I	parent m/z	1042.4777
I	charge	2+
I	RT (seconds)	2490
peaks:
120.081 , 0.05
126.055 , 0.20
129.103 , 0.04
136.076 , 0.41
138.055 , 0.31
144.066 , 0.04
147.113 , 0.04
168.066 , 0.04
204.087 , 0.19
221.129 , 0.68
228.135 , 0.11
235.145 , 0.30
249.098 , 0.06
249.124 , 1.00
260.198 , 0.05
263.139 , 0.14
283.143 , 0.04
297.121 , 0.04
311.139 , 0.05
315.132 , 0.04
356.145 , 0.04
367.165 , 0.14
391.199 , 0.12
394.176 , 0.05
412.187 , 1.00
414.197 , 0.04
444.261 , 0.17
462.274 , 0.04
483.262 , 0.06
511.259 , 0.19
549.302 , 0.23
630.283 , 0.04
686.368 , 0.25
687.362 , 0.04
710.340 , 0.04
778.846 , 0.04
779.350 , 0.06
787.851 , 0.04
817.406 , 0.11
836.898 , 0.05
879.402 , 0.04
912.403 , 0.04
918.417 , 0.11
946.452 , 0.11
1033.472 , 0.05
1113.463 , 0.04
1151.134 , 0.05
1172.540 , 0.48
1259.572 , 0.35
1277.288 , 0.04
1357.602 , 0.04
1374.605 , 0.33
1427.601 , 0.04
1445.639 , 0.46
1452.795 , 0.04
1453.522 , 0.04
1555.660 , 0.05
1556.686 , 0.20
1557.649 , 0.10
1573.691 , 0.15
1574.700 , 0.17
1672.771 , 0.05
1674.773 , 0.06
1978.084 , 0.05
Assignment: TFYVQADSPEEMHSW(+15.99)IK
Confidence: 98%
Elemental formula: C94H134N22O30S; Error: +2.5 ppm; Intensity explained: 83%; Taxon: Homo sapiens
Fragment ions:
249.124	b2
412.187	b3
221.129	a2
1172.540	y9
1445.639	y12
136.076	Imm-Y
1259.572	y10
1374.605	y11
235.145	internal YV-CO
686.368	y5
549.302	y4
1556.686	y13-NH3
511.259	b4
444.261	y3-H2O
1574.700	y13 isotope
1573.691	y13
263.139	internal YV
391.199	internal YVQ
228.135	internal VQ
817.406	y6
918.417	y15++
946.452	y7
483.262	a4
779.350	y13-NH3++ isotope
120.081	Imm-F
1033.472	prec-H2O++
836.898	y14++
1672.771	y14
394.176	b3-H2O
1555.660	y13-H2O
260.198	y2
311.139	internal FY
315.132	internal QAD
356.145	internal PEE
710.340	b6
462.274	y3
283.143	internal FY-CO
129.103	y1-H2O
414.197	internal VQAD
147.113	y1
912.403	b8
778.846	y13-NH3++
630.283	y10++

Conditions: Organism of origin: Homo sapiens. Enzymatic digestion was performed using trypsin. These are HCD spectra.